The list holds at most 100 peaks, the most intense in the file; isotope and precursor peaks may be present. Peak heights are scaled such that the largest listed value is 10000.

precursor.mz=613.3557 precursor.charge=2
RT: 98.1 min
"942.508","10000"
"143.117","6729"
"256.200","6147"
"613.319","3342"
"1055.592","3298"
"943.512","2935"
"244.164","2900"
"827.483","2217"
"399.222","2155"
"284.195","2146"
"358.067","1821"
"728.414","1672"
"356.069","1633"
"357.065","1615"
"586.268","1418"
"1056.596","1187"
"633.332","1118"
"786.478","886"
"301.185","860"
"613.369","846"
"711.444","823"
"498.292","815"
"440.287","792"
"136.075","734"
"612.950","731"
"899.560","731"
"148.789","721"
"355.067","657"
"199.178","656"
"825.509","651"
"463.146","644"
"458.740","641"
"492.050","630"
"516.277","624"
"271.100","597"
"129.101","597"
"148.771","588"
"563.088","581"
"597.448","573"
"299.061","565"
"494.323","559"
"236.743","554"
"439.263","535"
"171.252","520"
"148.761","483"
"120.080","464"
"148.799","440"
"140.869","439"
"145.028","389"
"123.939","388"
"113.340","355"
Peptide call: (cam)-ILDVLEEIPK
Estimated confidence: medium, 70%
Measured neutral mass: 1224.697 Da
Ions assigned: 244.164 = y2, 728.414 = y6, 827.483 = y7, 942.508 = y8, 1055.592 = y9, 284.195 = b2, 399.222 = b3, 498.292 = b4, 129.101 = y1-H2O, 143.117 = a1, 256.200 = a2, 943.512 = y8 M+1, 1056.596 = y9 M+1

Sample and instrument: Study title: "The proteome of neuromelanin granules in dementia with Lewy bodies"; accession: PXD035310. Sample source (organism): Homo sapiens. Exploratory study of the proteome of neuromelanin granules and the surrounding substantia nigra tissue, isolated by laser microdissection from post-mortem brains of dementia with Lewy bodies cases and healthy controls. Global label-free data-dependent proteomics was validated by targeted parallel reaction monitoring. The enzyme used for digestion was trypsin. MS2 spectra: HCD, acquired on Orbitrap Fusion Lumos.